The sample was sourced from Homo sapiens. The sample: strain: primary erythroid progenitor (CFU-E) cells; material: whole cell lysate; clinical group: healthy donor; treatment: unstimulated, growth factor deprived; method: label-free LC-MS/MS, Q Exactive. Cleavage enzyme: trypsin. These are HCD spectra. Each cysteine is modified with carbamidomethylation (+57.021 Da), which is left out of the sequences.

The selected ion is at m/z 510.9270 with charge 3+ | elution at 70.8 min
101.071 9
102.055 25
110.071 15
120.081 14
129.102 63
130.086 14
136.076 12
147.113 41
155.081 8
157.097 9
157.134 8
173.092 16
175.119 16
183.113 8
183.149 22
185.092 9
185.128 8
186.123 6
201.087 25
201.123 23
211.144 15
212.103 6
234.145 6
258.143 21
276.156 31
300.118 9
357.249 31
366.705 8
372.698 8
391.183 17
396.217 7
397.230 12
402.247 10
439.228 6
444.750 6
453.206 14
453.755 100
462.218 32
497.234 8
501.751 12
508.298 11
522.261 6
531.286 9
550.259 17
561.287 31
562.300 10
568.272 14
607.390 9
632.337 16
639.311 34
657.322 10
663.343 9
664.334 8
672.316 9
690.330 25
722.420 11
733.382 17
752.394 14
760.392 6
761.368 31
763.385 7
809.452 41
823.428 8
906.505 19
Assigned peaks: 147.113 y1 +K, 276.156 y2 +E, 391.183 y3 +D, 462.218 y4 +A, 561.287 y5 +V, 690.330 y6 +E, 761.368 y7 +A, 201.087 b2 +EA, 657.322 b7, 129.102 y1-H2O, 130.086 y1-NH3, 258.143 y2-H2O, 672.316 y6-H2O, 185.092 b4-NH3++, 497.234 b5-H2O, 568.272 b6-H2O, 639.311 b7-H2O, 752.394 b8-H2O, 823.428 b9-H2O, 102.055 a1, 173.092 a2
Matches:
1. EAGKEAALAEVADEK (99%)
PTMs: none
Elemental formula: C64H107N17O26
Calculated mass: 1529.7573 Da
Explained intensity: 44%
Bonds covered: 9 of 14
Protein match: Condensin complex subunit 2 (NCAPH, Q15003)
Residues: 671-685
Measured neutral mass: 1529.759 Da
Stretches of unproven order: E1-A2, G3-A7